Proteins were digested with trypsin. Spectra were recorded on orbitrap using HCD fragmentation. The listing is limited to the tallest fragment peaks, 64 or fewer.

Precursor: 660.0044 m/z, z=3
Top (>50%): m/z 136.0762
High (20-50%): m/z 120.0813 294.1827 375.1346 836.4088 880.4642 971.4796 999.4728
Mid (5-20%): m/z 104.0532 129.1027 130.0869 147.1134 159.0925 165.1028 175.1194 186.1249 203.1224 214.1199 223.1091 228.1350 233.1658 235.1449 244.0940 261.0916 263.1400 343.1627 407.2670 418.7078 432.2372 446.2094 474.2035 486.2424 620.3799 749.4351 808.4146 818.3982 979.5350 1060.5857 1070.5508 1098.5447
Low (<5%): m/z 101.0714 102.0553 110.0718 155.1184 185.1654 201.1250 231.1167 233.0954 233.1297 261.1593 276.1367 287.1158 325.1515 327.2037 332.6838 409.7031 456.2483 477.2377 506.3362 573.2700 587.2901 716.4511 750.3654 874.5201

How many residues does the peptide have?
A total of 16 residues.

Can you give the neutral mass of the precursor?
It is 1976.991 Da, since (m/z − 1.00728) × 3 gives that value.

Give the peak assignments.
147.1134 [y_1 +K], 294.1827 [y_2 +F], 407.2670 [y_3 +L], 506.3362 [y_4 +V], 620.3799 [y_5 +N], 880.4642 [y_7 +ME], 979.5350 [y_8 +V], 276.1367 [b_2 +FQ], 432.2372 [b_3 +R], 836.4088 [b_7], 418.7078 [b_7²⁺], 999.4728 [b_8 +Y], 1098.5447 [b_9 +V], 129.1027 [y_1-H2O], 130.0869 [y_1-NH3], 818.3982 [b_7-H2O], 409.7031 [b_7-H2O²⁺], 808.4146 [a_7], 971.4796 [a_8], 1070.5508 [a_9], 186.1249 [internal-NV-CO], 203.1224 [internal-VM-CO], 214.1199 [internal-NV], 231.1167 [internal-VM], 233.0954 [internal-ME-CO], 233.1658 [internal-LF-CO], 235.1449 [internal-YV-CO], 244.0940 [internal-EN], 261.0916 [internal-ME], 261.1593 [internal-LF], 263.1400 [internal-YV], 325.1515 [internal-ENV-H2O], 327.2037 [internal-NVL], 343.1627 [internal-ENV], 375.1346 [internal-MEN], 456.2483 [internal-ENVL], 474.2035 [internal-VMEN], 101.0714 [imm Q], 102.0553 [imm E], 104.0532 [imm M], 120.0813 [imm F], 136.0762 [imm Y]

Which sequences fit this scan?
FQRPYGSYVMENVLFK 0.99

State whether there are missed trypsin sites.
Missed sites: 0.

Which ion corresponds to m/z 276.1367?
At m/z 276.1367: b_2, corresponding to the first 2 residues (FQ), charge 1+.

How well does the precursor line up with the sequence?
m/z calculated: 660.0012. Resulting error: +4.8 ppm.

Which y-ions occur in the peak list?
y1, y2, y3, y4, y5, y7 and y8.